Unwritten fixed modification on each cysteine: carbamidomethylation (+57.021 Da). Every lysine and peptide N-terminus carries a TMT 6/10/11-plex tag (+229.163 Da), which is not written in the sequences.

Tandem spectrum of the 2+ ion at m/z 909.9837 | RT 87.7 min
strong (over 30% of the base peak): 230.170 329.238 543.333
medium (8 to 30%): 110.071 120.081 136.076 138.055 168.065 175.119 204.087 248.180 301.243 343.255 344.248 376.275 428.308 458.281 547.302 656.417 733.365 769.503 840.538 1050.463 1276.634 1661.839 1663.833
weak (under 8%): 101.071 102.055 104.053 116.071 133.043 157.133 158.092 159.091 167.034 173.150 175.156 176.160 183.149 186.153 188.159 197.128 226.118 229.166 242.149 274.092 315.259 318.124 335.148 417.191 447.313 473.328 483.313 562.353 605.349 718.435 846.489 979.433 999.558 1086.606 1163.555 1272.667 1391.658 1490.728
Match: VVDLLAMDADIVCR
How sure: almost certain
PTMs: only the fixed ones | Molecular formula: C75[13C]4H136N19[15N]O24S2 | Bonds covered: 10 of 13 | Protein's organism: Oreochromis niloticus | Precursor neutral mass: 1817.953 Da | Order taken from the database: M7-D8, A9-D10, I11-V12
Peak annotations: [(104.053, "imm. M"), (133.043, "imm. C(cam)"), (158.092, "y1-NH3"), (175.119, "y1"), (230.170, "intact tag"), (301.243, "a1"), (318.124, "y2-NH3"), (329.238, "b1"), (335.148, "y2"), (417.191, "y3-NH3"), (428.308, "b2"), (543.333, "b3"), (547.302, "y4"), (656.417, "b4"), (733.365, "y6"), (769.503, "b5"), (840.538, "b6"), (979.433, "y8"), (1050.463, "y9"), (1086.606, "b8"), (1163.555, "y10"), (1272.667, "b10"), (1276.634, "y11"), (1391.658, "y12"), (1490.728, "y13")]

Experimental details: Biological source: Oreochromis niloticus niloticus. Sample conditions: fraction: 10. enzyme=trypsin. These are HCD spectra acquired on Q Exactive.